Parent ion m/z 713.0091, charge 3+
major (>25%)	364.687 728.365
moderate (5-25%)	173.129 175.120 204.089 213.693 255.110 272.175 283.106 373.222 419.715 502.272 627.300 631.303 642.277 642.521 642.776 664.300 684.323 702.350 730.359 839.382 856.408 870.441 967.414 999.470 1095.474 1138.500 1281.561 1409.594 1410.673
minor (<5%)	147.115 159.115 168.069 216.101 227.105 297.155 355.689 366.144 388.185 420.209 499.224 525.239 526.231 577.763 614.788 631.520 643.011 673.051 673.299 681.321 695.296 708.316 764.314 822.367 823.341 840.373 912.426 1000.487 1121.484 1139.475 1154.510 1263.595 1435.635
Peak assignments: 175.120: y1, 272.175: y2, 373.222: y3, 502.272: y4, 631.303: y5, 728.365: y6, 364.687: y6²⁺, 856.408: y7, 1138.500: y11, 1435.635: y14, 702.350: b7, 870.441: b9, 999.470: b10, 1281.561: b14, 839.382: y7-NH3, 419.715: y7-H2O²⁺, 420.209: y7-NH3²⁺, 1121.484: y11-NH3, 967.414: y19-NH3²⁺, 297.155: b3-H2O, 684.323: b7-H2O, 159.115: a2, 216.101: SQ internal, 227.105: PE internal, 283.106: GD[-18.0106]GA internal, 388.185: GSKD internal
Candidates: {"VSQGSKDPAEGD[-18.0106]GAQPEETPR": "35%"}
Measured neutral mass: 2136.005 Da

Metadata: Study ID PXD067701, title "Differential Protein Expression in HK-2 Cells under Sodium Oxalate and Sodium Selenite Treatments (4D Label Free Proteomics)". Organism(s): Homo sapiens. Sample conditions: strain: HK-2; material: cells; treatment: sodium oxalate. The proteins underwent trypsin digestion. The peptide ions were fragmented by HCD; the mass spectrometer was Q Exactive.